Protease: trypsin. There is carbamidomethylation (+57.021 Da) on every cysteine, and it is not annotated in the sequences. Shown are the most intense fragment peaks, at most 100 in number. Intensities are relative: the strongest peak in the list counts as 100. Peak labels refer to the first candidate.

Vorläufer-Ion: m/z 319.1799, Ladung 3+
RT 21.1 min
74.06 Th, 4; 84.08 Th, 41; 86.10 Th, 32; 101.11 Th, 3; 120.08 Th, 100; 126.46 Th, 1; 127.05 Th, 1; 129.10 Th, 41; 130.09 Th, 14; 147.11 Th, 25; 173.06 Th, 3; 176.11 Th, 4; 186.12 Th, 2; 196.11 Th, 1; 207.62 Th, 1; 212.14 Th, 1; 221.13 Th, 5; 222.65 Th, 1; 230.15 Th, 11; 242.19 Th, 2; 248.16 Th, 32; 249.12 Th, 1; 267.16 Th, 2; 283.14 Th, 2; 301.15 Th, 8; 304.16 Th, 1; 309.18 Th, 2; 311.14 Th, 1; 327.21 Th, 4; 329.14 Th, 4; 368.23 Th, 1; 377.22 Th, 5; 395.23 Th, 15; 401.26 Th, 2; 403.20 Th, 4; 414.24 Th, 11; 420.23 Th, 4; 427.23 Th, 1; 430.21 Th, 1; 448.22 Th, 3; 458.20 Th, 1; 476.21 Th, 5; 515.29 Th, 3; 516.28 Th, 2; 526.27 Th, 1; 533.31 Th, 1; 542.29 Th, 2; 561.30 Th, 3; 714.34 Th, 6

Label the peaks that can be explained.
y1 +K at 147.11, y1++ at 74.06, y2 +T at 248.16, y3 +F at 395.23, y4 +F at 542.29, y6 +GD at 714.34, b2 +LK at 242.19, b4 +GD at 414.24, b4++ at 207.62, b5 +F at 561.30, y1-H2O at 129.10, y1-NH3 at 130.09, y2-H2O at 230.15, y3-H2O at 377.22, a5 at 533.31, int(GD) at 173.06, int(KG) at 186.12, int(FT-CO) at 221.13, int(FT) at 249.12, int(KGD) at 301.15, int(KGDF) at 448.22, Imm-K-NH3 at 84.08, Imm-L/I at 86.10, Imm-K at 101.11, Imm-F at 120.08

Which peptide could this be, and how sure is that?
LKGDFFTK
ID confidence: near certain
Runners-up: -

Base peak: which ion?
The ion Imm-F gives the peak at m/z 120.08; it corresponds to the immonium ion of phenylalanine.